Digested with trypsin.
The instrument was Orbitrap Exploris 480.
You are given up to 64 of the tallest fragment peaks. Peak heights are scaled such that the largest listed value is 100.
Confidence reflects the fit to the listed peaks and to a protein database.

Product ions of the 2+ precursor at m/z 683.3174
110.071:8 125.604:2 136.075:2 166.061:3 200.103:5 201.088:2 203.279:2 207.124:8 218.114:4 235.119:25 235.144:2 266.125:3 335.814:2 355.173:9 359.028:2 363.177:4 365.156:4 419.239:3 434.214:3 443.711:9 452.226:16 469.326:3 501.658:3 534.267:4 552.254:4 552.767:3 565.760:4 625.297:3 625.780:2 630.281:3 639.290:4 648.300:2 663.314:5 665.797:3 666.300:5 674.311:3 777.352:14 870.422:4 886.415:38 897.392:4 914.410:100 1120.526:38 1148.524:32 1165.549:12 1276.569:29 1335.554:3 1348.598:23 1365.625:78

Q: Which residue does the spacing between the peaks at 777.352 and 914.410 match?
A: The interval measures 137.058 and matches histidine (H), residue mass 137.059.

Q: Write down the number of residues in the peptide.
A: Length: 11 residues.

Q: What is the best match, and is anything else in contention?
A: VYRDENHPHQA (confidence 0.99)

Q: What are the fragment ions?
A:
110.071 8 imm(H)
125.604 2 ?
136.075 2 imm(Y)
166.061 3 ?
200.103 5 y2-H2O
201.088 2 y2-NH3
203.279 2 ?
207.124 8 HP-CO internal
218.114 4 y2
235.119 25 HP internal
235.144 2 a2
266.125 3 HQ internal
335.814 2 ?
355.173 9 y3
359.028 2 ?
363.177 4 PHQ internal
365.156 4 ?
419.239 3 b3
434.214 3 y4-H2O
443.711 9 ?
452.226 16 y4
469.326 3 ?
501.658 3 ?
534.267 4 b4
552.254 4 y9++
552.767 3 ?
565.760 4 b9-H2O++
625.297 3 ?
625.780 2 ?
630.281 3 b10-NH3++
639.290 4 ?
648.300 2 ?
663.314 5 b5
665.797 3 ?
666.300 5 ?
674.311 3 parent-H2O++
777.352 14 b6
870.422 4 ?
886.415 38 a7
897.392 4 b7-NH3
914.410 100 b7
1120.526 38 a9
1148.524 32 b9
1165.549 12 ?
1276.569 29 ?
1335.554 3 ?
1348.598 23 ?
1365.625 78 parent